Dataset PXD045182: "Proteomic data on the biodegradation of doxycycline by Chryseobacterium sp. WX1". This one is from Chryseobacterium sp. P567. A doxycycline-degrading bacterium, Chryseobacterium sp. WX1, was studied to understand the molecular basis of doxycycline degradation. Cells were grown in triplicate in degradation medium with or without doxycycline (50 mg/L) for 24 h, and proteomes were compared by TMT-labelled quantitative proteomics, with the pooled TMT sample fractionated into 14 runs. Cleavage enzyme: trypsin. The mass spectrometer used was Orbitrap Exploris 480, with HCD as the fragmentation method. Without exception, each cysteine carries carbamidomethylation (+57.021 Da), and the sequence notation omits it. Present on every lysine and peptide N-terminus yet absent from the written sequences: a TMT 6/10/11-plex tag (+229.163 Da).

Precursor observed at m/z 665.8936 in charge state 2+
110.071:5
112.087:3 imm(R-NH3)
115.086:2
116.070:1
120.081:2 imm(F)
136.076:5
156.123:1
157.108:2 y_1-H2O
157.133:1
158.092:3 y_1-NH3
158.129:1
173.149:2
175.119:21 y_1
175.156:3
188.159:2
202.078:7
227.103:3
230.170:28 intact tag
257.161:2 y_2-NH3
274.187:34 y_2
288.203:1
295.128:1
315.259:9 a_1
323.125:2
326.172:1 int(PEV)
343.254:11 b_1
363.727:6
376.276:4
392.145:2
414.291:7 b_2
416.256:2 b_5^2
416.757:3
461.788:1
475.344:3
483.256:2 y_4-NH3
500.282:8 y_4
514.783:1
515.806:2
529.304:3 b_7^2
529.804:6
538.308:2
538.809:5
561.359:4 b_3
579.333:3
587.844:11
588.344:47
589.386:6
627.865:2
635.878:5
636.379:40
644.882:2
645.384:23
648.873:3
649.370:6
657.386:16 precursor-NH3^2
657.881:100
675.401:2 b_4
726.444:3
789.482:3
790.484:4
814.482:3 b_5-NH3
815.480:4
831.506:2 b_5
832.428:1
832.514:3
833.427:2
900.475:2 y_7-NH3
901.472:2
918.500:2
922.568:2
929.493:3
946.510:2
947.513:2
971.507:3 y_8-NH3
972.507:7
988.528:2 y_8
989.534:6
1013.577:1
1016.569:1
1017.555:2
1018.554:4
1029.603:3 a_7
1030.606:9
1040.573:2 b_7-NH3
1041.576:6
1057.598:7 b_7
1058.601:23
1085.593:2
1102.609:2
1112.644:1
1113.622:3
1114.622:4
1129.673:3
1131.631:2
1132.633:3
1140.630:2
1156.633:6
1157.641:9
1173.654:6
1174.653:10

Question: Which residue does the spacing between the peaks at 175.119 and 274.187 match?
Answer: Subtraction gives 99.068, which matches the residue mass of valine (V) (99.068).

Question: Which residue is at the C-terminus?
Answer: R, that is, arginine.

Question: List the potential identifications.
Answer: IAFNRPEVR (confident, 99%)

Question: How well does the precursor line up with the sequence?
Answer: We calculate m/z 665.8933, so the error is +0.5 ppm.

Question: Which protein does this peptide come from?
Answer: 1,4-dihydroxy-2-naphthoyl-CoA synthase (menB, A0A1Z3W0P2, Chryseobacterium indologenes), residues 24 to 32; it is shared, with other genes numbering 1.

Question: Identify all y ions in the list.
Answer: y1, y2, y4 and y8.

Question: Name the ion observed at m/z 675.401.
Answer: Assignment for m/z 675.401: b_4, i.e. the first 4 residues (IAFN), charge 1+.